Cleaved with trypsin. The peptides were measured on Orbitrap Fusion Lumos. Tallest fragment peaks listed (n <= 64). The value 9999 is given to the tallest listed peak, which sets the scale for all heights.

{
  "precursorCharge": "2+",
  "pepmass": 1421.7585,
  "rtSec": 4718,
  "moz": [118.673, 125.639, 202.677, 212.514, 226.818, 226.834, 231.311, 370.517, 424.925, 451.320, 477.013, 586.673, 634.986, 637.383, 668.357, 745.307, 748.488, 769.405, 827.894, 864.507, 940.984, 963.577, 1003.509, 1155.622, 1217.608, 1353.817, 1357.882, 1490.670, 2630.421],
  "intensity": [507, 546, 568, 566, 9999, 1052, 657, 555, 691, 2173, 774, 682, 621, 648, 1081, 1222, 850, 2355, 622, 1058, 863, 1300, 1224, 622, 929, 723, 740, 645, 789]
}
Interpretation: (+304.21)-AEYTPHVDTGDYIIVLNADK(+304.21)
Confidence in the match: very likely
Modifications: a TMTpro tag on the N-terminus and a TMTpro tag on K20
Monoisotopic mass: 2841.5046 Da
Precursor mass error: -0.7 ppm
Explained intensity: 31%
Residues the ladder does not order: A1-Y3, P5-H6, V7-D8, T9-I14, L16-N17, A18-D19
Fragment annotation: 451.320 (y1+), 637.383 (y3+), 864.507 (y5+), 963.577 (y6+), 668.357 (b3+), 769.405 (b4+), 1003.509 (b6+), 1217.608 (b8+)